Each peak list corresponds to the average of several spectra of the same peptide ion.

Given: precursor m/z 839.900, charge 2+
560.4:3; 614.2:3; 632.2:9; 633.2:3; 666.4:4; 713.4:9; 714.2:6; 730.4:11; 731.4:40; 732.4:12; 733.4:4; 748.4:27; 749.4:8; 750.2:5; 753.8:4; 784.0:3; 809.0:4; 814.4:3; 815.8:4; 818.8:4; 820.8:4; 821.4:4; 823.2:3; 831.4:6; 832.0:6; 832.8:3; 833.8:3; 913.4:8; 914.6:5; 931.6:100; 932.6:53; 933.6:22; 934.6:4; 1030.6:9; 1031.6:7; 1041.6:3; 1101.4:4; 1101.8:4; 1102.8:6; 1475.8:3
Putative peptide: TC[Carbamidomethyl]ANMAVPPAYADLGK
P(correct): 90%
Alternative assignments: -
Molecular formula: C72H115N19O23S2
Theoretical neutral mass: 1677.7855 Da
Bonds covered: 5 of 15
Order not fixed by the main ion series: T1-M5, P8-A10, Y11-L14, G15-K16
Assignments:
560.4  b5-18
632.2  b6-17
633.2  b6-17 isotope
666.4  y6
730.4  b7-18
731.4  b7-17
732.4  b7-17 isotope
748.4  b7
749.4  b7 isotope
931.6  y9
932.6  y9 isotope
1030.6  y10
1031.6  y10 isotope
1101.8  y11
1475.8  b14

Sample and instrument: Taxon: Danio rerio. Dissociation method: CID. The fragment scans are low resolution (about ±0.5 m/z).